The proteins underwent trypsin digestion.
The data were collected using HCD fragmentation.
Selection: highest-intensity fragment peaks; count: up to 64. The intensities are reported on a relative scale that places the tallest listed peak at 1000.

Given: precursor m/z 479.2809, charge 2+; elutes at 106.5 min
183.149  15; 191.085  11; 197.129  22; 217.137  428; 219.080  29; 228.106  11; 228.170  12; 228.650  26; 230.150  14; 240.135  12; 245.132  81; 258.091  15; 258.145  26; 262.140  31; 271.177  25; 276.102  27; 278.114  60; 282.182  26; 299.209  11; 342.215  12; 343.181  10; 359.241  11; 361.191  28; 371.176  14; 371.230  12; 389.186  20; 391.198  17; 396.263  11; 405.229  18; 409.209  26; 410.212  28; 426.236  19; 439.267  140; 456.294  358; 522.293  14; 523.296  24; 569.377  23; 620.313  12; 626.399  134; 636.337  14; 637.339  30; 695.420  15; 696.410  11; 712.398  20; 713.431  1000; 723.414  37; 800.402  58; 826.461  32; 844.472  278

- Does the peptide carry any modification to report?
  None.

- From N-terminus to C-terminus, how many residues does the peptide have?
  It has 9 residues.

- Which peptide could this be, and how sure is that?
  IMSGIPALR, very strong

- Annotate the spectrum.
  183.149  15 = unknown; 191.085  11 = internal-MS-CO; 197.129  22 = unknown; 217.137  428 = a2; 219.080  29 = internal-MS; 228.106  11 = unknown; 228.170  12 = unknown; 228.650  26 = y4++; 230.150  14 = unknown; 240.135  12 = internal-SGI-H2O; 245.132  81 = b2; 258.091  15 = internal-MSG-H2O; 258.145  26 = internal-SGI; 262.140  31 = unknown; 271.177  25 = y2-NH3; 276.102  27 = internal-MSG; 278.114  60 = unknown; 282.182  26 = internal-IPA; 299.209  11 = unknown; 342.215  12 = y3-NH3; 343.181  10 = unknown; 359.241  11 = y3; 361.191  28 = a4; 371.176  14 = b4-H2O; 371.230  12 = unknown; 389.186  20 = b4; 391.198  17 = unknown; 396.263  11 = unknown; 405.229  18 = unknown; 409.209  26 = unknown; 410.212  28 = unknown; 426.236  19 = unknown; 439.267  140 = y4-NH3; 456.294  358 = y4; 522.293  14 = unknown; 523.296  24 = unknown; 569.377  23 = y5; 620.313  12 = unknown; 626.399  134 = y6; 636.337  14 = unknown; 637.339  30 = unknown; 695.420  15 = y7-H2O; 696.410  11 = y7-NH3; 712.398  20 = unknown; 713.431  1000 = y7; 723.414  37 = unknown; 800.402  58 = unknown; 826.461  32 = y8-H2O; 844.472  278 = y8

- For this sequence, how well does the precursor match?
  m/z calculated: 479.2811. Resulting error: -0.5 ppm.

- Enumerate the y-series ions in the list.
  y3, y4, y5, y6, y7 and y8.